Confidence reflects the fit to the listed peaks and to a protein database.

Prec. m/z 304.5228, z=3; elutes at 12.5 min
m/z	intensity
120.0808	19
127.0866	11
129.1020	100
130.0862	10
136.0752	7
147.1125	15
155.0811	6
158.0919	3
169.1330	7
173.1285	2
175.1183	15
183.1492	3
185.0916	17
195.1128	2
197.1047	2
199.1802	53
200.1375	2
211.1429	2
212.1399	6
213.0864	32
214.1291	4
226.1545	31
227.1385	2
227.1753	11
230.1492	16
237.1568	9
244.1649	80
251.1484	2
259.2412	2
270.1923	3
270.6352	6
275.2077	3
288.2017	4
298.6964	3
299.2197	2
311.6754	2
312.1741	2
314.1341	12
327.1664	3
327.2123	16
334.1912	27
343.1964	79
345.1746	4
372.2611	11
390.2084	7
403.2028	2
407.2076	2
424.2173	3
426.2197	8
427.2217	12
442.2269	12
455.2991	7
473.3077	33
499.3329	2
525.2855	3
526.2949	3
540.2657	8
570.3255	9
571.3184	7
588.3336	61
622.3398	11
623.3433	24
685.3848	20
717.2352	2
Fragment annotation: 147.1125 = y1, 588.3336 = y5, 685.3848 = y6, 343.1964 = y6 2+, 227.1753 = b2, 129.1020 = y1-H2O, 130.0862 = y1-NH3, 570.3255 = y5-H2O, 334.1912 = y6-H2O 2+, 199.1802 = a2, 442.2269 = int(AQIE)
Plausible peptides:
1. LLPAQIEK - likely, 75%

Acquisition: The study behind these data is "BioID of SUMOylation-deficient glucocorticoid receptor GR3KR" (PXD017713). Source species: Homo sapiens. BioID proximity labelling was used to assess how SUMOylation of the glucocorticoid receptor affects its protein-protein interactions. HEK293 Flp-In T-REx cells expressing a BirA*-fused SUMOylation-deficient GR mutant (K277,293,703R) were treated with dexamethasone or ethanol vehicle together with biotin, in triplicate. Experimental condition: strain: Flp-In 293 T-REx; material: cells; genotype: BirA*-GR3KR SUMOylation-deficient glucocorticoid receptor (K277,293,703R), tetracycline-inducible; treatment: dexamethasone; time: 6 h; extract: Strep-Tactin biotin pull-down. Enzyme: trypsin. Acquisition details: instrument LTQ Orbitrap Elite, fragmentation HCD.